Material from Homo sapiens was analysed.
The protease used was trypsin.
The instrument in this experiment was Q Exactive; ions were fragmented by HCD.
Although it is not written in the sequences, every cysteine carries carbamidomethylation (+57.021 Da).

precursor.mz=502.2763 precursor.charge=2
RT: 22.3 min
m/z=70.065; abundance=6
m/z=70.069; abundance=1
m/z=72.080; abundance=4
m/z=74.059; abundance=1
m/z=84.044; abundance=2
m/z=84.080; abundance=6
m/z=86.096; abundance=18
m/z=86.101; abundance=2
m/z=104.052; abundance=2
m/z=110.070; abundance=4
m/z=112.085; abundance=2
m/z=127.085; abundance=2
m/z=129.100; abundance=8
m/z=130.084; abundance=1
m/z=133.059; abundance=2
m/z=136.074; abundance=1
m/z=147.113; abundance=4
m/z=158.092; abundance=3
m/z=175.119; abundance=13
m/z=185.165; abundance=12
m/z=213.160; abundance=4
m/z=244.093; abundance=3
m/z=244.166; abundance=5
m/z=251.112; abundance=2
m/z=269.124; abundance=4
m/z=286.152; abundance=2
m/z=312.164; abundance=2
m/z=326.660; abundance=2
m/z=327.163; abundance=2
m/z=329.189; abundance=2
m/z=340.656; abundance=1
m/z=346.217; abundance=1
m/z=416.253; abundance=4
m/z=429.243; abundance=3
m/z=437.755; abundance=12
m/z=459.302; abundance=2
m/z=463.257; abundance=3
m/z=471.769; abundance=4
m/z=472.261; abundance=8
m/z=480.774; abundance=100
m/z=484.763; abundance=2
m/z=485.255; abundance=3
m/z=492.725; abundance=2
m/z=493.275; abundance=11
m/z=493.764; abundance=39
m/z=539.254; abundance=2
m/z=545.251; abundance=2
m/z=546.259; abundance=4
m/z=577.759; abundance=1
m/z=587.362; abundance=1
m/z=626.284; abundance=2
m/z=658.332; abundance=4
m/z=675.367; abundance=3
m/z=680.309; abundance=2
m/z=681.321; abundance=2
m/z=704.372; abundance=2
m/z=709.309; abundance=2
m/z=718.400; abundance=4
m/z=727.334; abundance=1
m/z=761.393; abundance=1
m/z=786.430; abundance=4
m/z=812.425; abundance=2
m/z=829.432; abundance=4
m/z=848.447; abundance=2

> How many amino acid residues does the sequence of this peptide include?
It has 7 residues.

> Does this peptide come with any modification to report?
Yes. The peptide carries the following: carbamylation on K6.

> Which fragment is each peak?
84.044 [immonium E-H2O]; 86.096 [immonium L/I]; 104.052 [immonium M]; 112.085 [immonium R-NH3]; 158.092 [y1-NH3+]; 175.119 [y1+]; 269.124 [b2-NH3+]; 286.152 [b2+]; 329.189 [y2-NH3+]; 346.217 [y2+]; 429.243 [y6-NH3++]; 437.755 [y6++]; 459.302 [y3+]; 493.275 [parent-H2O++]; 493.764 [parent-NH3++]; 545.251 [b4+]; 587.362 [y4+]; 658.332 [b5+]; 718.400 [y5+]; 829.432 [b6+]

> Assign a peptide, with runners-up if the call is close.
ERMQIK[Carbamyl]R
How sure: 0.90

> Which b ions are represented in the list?
b2, b4, b5 and b6.

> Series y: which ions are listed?
y1, y2, y3, y4, y5 and y6.